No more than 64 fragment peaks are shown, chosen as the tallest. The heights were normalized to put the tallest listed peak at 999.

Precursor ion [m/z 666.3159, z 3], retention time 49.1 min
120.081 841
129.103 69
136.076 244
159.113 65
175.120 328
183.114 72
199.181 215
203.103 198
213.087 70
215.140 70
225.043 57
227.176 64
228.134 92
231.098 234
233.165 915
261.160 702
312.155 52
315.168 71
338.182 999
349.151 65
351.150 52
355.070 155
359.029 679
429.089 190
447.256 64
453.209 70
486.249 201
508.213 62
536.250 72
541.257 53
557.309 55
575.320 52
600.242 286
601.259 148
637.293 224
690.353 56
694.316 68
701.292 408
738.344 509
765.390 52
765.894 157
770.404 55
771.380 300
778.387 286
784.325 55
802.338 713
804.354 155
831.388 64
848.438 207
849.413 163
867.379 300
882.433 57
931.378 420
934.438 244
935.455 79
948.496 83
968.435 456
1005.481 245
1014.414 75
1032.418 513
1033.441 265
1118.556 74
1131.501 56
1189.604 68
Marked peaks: imm. F 120.081, imm. Y 136.076, y1 175.120, internal-TT 203.103, internal-TE-H2O 213.087, internal-IN 228.134, internal-TE 231.098, a2 233.165, b2 261.160, internal-INS 315.168, y2 338.182, internal-NSF 349.151, y5++ 351.150, y3 453.209, y8-NH3++ 508.213, b5-H2O 557.309, b5 575.320, y4 600.242, y10-NH3++ 601.259, y5-CH4SO 637.293, y5 701.292, y6-CH4SO 738.344, y6-H2O 784.325, y6 802.338, b8-H2O 848.438, b8-NH3 849.413, y7-CH4SO 867.379, y7 931.378, b9-NH3 948.496, y8-CH4SO 968.435, y8-H2O 1014.414, y8 1032.418, y9 1131.501
ID: IFINSFGSVTETTM[Oxidation]DYR
Match confidence: 0.99
Runners-up: nothing close
PTMs: oxidation on M14 | Molecular formula: C88H133N21O30S | Monoisotopic mass: 1995.9248 Da | Backbone bonds with an ion: 11 of 16 | Source protein: Glycine receptor subunit alpha-2 (GLRA2, P23416) | Protein positions: 77-93 | Measured neutral mass: 1995.926 Da

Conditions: Taxonomy: Homo sapiens. Precursor fragmentation: HCD.